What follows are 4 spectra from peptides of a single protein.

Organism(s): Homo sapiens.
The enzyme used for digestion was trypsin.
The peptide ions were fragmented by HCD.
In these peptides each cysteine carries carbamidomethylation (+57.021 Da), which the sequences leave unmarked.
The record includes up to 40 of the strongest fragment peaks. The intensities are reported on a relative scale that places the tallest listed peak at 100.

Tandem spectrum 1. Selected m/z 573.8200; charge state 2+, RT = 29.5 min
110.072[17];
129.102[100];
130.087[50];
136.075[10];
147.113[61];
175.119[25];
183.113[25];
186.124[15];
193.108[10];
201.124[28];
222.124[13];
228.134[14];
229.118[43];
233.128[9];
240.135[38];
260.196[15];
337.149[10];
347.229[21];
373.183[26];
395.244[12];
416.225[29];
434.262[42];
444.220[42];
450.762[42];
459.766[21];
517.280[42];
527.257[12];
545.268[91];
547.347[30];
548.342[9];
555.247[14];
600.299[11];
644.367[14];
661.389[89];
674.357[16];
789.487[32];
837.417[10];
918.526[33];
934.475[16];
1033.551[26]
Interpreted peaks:
y1 +K: 147.113
y2 +I: 260.196
y3 +S: 347.229
y4 +S: 434.262
y5 +L: 547.347
y6 +N: 661.389
y7 +K: 789.487
y7^2: 395.244
y8 +E: 918.526
y8^2: 459.766
y9 +D: 1033.551
y9^2: 517.280
b2 +ID: 229.118
b5 +EKN: 600.299
y1-H2O: 129.102
y1-NH3: 130.087
y6-NH3: 644.367
y8-H2O^2: 450.762
a2: 201.124
int. NL: 228.134
Best hit: IDEKNLSSIK
Match confidence: almost certain, 99%

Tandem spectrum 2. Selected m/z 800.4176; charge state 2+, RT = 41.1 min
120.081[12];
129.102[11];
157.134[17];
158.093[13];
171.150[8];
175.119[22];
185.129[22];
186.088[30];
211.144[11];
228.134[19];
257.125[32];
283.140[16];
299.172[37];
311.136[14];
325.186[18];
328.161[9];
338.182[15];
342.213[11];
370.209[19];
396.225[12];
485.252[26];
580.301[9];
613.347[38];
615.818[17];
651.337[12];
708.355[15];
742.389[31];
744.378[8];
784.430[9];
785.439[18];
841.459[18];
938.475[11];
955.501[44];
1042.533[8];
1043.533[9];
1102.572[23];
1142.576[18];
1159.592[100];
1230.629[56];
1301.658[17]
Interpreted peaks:
y1 +R: 175.119
y2 +Y: 338.182
y3 +F: 485.252
y4 +K: 613.347
y5 +E: 742.389
y6 +V: 841.459
y7 +N: 955.501
y8 +F: 1102.572
y9 +G: 1159.592
y9^2: 580.301
y10 +A: 1230.629
y10^2: 615.818
y11 +A: 1301.658
y11^2: 651.337
y12^2 +N: 708.355
b2 +LA: 185.129
b3 +N: 299.172
b4 +A: 370.209
y1-NH3: 158.093
y7-NH3: 938.475
a2: 157.134
a4: 342.213
int. AN: 186.088
int. ANA: 257.125
int. ANAA: 328.161
imm(F): 120.081
Best hit: LANAAGFNVEKFYR
Match confidence: almost certain, 99%

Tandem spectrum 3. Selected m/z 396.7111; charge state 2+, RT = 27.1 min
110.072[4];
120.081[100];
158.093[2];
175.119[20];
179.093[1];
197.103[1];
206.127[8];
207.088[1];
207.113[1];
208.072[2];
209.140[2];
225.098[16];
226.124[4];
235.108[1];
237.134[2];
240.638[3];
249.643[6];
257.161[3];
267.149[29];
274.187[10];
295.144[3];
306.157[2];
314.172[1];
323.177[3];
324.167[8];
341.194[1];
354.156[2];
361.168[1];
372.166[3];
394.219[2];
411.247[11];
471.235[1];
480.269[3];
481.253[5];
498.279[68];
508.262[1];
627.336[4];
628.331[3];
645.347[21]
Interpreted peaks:
y1 +R: 175.119
y2 +V: 274.187
y3 +H: 411.247
y4 +S: 498.279
y4^2: 249.643
y5 +F: 645.347
y5^2: 323.177
b2 +FF: 295.144
y1-NH3: 158.093
y2-NH3: 257.161
y3-NH3: 394.219
y4-H2O: 480.269
y4-NH3: 481.253
y4-H2O^2: 240.638
y5-H2O: 627.336
y5-H2O^2: 314.172
a2: 267.149
int. SH-CO: 197.103
int. SH-H2O: 207.088
int. FS-CO: 207.113
int. HV-CO: 209.140
int. SH: 225.098
int. FS: 235.108
int. HV: 237.134
int. SHV-H2O: 306.157
int. SHV: 324.167
int. FSH-H2O: 354.156
int. FSH: 372.166
int. FSHV: 471.235
imm(H): 110.072
imm(F): 120.081
Best hit: FFSHVR
Match confidence: almost certain, 99%

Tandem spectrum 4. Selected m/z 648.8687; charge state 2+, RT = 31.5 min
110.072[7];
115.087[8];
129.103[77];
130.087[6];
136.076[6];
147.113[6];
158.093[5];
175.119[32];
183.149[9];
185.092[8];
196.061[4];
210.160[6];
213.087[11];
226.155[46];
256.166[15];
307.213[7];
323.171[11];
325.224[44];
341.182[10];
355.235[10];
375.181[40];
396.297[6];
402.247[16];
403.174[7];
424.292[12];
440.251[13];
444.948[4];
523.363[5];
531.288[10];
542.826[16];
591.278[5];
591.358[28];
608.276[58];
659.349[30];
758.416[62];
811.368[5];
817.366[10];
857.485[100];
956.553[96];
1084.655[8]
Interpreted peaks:
y1 +R: 175.119
y3 +NL: 402.247
y4 +E: 531.288
y5 +Q: 659.349
y6 +V: 758.416
y7 +V: 857.485
y8 +V: 956.553
y9 +K: 1084.655
y9^2: 542.826
y10^2 +P: 591.358
b2 +DP: 213.087
b3 +K: 341.182
b4 +V: 440.251
y1-NH3: 158.093
b3-H2O: 323.171
a2: 185.092
int. PK: 226.155
int. PKV: 325.224
int. PKVV: 424.292
int. PKVVV: 523.363
Best hit: DPKVVVQENLR
Match confidence: almost certain, 99%

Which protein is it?
Purine nucleoside phosphorylase LACC1 (LACC1, Q8IV20).

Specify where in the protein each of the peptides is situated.
IDEKNLSSIK (95-104), DPKVVVQENLR (220-230), LANAAGFNVEKFYR (232-245), FFSHVR (409-414).

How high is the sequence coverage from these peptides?
Out of 430 residues, 41; that is 10%.